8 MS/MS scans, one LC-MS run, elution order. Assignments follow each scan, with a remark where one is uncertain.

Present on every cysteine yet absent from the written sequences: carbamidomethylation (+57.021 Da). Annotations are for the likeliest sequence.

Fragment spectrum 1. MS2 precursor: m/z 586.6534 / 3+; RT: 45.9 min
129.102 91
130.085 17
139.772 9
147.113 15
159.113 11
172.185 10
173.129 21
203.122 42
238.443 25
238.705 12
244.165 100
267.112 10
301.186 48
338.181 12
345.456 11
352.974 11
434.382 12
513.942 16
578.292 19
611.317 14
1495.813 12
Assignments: y1 +K (147.11) | b2^2 +KK (129.10) | y1-NH3 (130.09)
Best candidate: KKAQTGTTELPEPQTK picked at isotope +1 (0.45); MLRPLINGEKEDKSK (0.20)
The fragments do not clearly separate these candidates.

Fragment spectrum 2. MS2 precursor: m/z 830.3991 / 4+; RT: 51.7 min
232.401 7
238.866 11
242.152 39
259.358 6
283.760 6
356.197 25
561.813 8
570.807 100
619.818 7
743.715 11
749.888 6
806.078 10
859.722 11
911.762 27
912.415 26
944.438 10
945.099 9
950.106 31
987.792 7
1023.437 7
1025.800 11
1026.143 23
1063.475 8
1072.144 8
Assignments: y10^2 (570.81) | y13^2 +SRD (749.89) | y19^3 (743.72) | y24^3 (911.76) | y25^3 +D (950.11) | y26^3 +L (987.79) | y27^3 +N (1025.80) | b2 +LQ (242.15) | b3 +N (356.20) | y10-H2O^2 (561.81) | y11-NH3^2 (619.82) | y27^3+i (1026.14)
Best candidate: LQNLDGTCADSYSFVFSRDPNGLTPETRR picked at isotope +2 (0.90)
Calculated mass: 3315.5579 Da
Protein match: Retinol-binding protein 4 (Rbp4, P04916)

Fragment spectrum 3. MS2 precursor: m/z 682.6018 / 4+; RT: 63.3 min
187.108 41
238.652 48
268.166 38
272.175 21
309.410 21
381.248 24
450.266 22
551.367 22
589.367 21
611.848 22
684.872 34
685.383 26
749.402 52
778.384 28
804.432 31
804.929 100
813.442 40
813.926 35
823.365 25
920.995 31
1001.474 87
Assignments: y5 (589.37) | y11^2 (684.87) | y12^2 +E (749.40) | y13^2 +Q (813.44) | b3 +APV (268.17) | b4 +I (381.25) | b10 (1001.47) | y13-H2O^2 (804.43) | y13-NH3^2 (804.93)
Best candidate: APVIMGSTEDVQEFLEIYNKDKAK picked at isotope +2 (0.90)
Calculated mass: 2724.3680 Da
Protein match: Fructose-1,6-bisphosphatase 1 (Fbp1, P19112)

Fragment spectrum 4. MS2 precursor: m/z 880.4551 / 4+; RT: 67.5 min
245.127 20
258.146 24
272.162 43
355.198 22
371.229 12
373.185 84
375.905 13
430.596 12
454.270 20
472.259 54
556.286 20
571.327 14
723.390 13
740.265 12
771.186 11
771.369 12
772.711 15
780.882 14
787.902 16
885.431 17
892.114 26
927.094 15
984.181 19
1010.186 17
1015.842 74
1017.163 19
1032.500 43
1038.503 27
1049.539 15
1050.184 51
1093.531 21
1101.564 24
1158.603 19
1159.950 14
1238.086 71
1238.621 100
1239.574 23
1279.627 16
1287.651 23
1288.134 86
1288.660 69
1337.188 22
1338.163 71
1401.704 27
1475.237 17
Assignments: y4 (556.29) | y6 +SQ (771.37) | y7 +N (885.43) | y8 +F (1032.50) | y19^2 (1101.56) | y21^2 +CL (1238.09) | y22^2 +V (1287.65) | y23^2 +V (1337.19) | y26^3 +PFQ (1015.84) | y27^3 +T (1049.54) | b3 +VTG (258.15) | b4 +L (371.23) | b5-H2O (454.27) | int TGL (272.16) | int PFQV (472.26) | int PFQVV (571.33)
Best candidate: VTGLTPFQVVCLQASLKDDKGNLFNSQAFYR picked at isotope +2 (0.60); VTGLTPFQVVCLQASLKDDKGN(+0.98)LFNSQAFYR picked at isotope +1 (0.25)
Deamidation and a 13C precursor both add about 1 Da.
Protein match: Bile acid-CoA:amino acid N-acyltransferase (Baat, Q63276)

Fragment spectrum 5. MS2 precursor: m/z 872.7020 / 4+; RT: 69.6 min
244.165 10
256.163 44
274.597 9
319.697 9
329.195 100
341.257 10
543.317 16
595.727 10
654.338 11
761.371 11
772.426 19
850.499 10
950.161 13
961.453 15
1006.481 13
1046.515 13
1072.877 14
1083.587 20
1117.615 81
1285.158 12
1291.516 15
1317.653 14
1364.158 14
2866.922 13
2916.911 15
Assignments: y3 +PGR (329.20) | y5 +TL (543.32) | y10 (1083.59) | b3 +LAA (256.16)
Best candidate: LAALPEDLFHHMDTLESLQLQGNQLQTLPGR picked at isotope +2 (0.55)

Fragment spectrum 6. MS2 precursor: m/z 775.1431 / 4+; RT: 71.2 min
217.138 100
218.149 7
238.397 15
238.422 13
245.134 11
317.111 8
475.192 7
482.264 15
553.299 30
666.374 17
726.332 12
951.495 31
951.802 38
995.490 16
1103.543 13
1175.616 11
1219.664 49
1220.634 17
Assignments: y2 +AK (218.15) | y4 +TY (482.26) | y5 +A (553.30) | y6 +I (666.37) | y11 (1219.66) | y20^2 (1175.62) | y24^3 (951.50) | b2 +LM (245.13) | a2 (217.14) | int SDN (317.11)
Best candidate: LMSDNWDKIWNFQAKPDDLLIATYAK picked at isotope +1 (0.85)
Calculated mass: 3095.5426 Da

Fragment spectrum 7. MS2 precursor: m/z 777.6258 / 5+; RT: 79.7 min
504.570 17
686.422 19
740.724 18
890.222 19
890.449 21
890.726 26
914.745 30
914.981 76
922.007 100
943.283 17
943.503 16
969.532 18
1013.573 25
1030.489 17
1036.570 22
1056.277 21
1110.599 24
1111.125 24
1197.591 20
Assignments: y11^2 (686.42) | y15^2 (922.01) | y17^2 +TK (1036.57) | y24^3 (969.53)
Best candidate: ILVDYDEKGYLLQIFTKPMQDRPTLFLEVIQR picked at isotope +2 (0.60)

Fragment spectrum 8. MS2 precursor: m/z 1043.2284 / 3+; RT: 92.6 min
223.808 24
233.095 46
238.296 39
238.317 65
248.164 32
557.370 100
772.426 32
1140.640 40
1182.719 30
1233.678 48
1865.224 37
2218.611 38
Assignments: y2 +TK (248.16) | y5 +PVL (557.37) | y12 (1182.72) | y22^2 (1140.64) | y23^2 +W (1233.68) | b2 +TM (233.10)
Best candidate: TMLDSLWAAAQELQ(+0.98)AWKSPGASLLPVLTK picked at isotope +1 (0.30); TMLDSLWAAAQ(+0.98)ELQAWKSPGASLLPVLTK picked at isotope +1 (0.25)

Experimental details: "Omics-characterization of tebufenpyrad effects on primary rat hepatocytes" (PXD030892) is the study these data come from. The sample originates from Rattus norvegicus. Protein digestion was performed with trypsin. Spectra from Q Exactive.